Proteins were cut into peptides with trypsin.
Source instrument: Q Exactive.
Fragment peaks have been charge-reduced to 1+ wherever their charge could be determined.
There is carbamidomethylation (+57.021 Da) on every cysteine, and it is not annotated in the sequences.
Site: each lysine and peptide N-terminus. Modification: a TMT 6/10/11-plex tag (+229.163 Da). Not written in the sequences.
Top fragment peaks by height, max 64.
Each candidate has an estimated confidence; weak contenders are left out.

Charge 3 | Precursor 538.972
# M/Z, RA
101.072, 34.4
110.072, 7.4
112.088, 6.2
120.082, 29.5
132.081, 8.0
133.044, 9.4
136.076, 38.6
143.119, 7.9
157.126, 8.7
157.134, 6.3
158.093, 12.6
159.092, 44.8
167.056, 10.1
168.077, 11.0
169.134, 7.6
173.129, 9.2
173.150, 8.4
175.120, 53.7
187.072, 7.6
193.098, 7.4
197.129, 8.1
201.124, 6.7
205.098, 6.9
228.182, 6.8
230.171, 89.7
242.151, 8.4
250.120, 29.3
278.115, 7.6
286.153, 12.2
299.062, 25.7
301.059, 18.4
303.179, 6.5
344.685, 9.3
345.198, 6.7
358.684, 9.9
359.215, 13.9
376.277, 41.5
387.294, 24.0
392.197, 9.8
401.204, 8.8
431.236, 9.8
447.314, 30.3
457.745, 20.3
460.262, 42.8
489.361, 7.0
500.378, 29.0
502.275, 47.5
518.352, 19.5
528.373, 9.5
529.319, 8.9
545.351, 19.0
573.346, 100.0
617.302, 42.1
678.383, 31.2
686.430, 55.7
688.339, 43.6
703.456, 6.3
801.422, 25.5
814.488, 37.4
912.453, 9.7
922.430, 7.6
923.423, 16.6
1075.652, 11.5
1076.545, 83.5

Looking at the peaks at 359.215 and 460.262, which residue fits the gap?
They sit 101.047 apart, and that matches threonine (T) (residue mass 101.048).

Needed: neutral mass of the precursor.
Neutral mass = 3 × (m/z − 1.00728) = 1613.894 Da.

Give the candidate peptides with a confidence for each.
ETLLQLADAQQR (confident, 99%)

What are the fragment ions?
  101.072 Q immonium
  112.088 R-17 immonium
  158.093 y1-17
  175.120 y1
  230.171 whole tag
  286.153 y2-17
  303.179 y2
  359.215 b1
  431.236 y3
  460.262 b2
  502.275 y4
  545.351 a3
  573.346 b3
  617.302 y5
  686.430 b4
  688.339 y6
  801.422 y7
  814.488 b5
  912.453 y8-17

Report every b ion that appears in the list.
b1, b2, b3, b4 and b5.

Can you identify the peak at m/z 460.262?
The m/z 460.262 peak is b2, meaning the first 2 residues (ET), charge 1+.

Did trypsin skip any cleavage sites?
No missed cleavages.